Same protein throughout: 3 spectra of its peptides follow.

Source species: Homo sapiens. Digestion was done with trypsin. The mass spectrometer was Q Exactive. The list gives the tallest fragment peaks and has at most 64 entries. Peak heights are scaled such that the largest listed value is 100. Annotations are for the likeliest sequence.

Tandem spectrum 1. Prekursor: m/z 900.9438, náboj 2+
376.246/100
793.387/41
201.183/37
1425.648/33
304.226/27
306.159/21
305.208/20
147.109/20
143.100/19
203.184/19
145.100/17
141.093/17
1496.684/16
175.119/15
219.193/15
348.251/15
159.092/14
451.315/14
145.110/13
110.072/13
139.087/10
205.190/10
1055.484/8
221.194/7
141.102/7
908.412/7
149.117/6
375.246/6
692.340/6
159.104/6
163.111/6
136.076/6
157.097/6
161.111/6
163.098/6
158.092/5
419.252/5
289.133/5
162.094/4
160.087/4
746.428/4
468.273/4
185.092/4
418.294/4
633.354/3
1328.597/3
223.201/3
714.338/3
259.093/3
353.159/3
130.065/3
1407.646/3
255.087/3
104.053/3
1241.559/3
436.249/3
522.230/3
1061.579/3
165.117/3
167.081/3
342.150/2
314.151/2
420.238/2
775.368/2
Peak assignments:
y1 +R 175.119
y2 +M 306.159
y4 +SE 522.230
y6 +GL 692.340
y7 +T 793.387
y8 +D 908.412
y9 +F 1055.484
y10 +W 1241.559
y11 +S 1328.597
y12 +P 1425.648
b1 +(itraq8)-A 376.246
y1-17 158.092
y2-17 289.133
y7-18 775.368
y12-18 1407.646
a1 348.251
internal PS-28 157.097
internal PS-18 167.081
internal PS 185.092
imm M 104.053
imm W 159.092
Leading candidate: (itraq8)-APSWFDTGLSEMR
Reliability: 0.99

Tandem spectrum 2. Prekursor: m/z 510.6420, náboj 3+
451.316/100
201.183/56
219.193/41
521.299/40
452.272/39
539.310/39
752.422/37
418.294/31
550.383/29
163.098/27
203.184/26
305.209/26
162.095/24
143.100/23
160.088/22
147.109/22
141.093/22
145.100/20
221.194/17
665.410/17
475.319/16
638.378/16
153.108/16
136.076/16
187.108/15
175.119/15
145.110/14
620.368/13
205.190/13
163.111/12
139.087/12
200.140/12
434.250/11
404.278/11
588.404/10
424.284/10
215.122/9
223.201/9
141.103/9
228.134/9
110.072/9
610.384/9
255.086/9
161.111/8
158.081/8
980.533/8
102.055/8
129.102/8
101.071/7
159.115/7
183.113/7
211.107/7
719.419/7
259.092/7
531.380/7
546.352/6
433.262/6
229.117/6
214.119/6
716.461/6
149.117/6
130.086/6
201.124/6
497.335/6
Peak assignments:
y1 +K(itraq8) 451.316
y2 +V 550.383
y3 +D 665.410
b2 +(itraq8)-FS 539.310
b3 +V 638.378
b4 +N 752.422
b6 +LD 980.533
b2-18 521.299
b3-18 620.368
a1 424.284
a3 610.384
cleaved tag 305.209
Leading candidate: (itraq8)-FSVNLDVK(itraq8)
Reliability: 0.99

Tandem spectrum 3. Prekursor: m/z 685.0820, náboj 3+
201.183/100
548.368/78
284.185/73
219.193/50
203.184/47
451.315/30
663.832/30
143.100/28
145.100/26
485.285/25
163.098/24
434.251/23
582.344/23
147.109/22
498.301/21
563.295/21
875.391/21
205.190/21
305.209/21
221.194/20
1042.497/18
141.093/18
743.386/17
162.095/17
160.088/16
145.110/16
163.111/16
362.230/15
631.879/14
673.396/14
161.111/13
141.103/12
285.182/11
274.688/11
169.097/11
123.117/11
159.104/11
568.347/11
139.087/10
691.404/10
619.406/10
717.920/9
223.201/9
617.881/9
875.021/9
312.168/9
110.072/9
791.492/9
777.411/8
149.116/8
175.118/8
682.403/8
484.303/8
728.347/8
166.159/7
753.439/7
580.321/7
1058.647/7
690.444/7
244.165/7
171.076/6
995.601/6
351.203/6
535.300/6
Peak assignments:
y1 +K(itraq8) 451.315
y2 +P 548.368
y2^2 274.688
y3 +A 619.406
y4 +A 690.444
y5 +T 791.492
y8 +PAV 1058.647
b1 +(itraq8)-E 434.251
b2 +E 563.295
b3 +K(itraq8) 995.601
b3^2 498.301
b5^2 +PA 582.344
b6^2 +V 631.879
b7^2 +T 682.403
b8^2 +A 717.920
b9^2 +A 753.439
b7-18^2 673.396
a2 535.300
cleaved tag 305.209
Leading candidate: (itraq8)-EEK(itraq8)PAVTAAPK(itraq8)
Reliability: 0.99

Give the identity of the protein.
Alpha-crystallin B chain (CRYAB, P02511).

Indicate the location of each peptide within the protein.
APSWFDTGLSEMR (57-69), FSVNLDVK (75-82), EEKPAVTAAPK (164-174).

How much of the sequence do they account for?
Out of 175 residues, 32; that is 18%.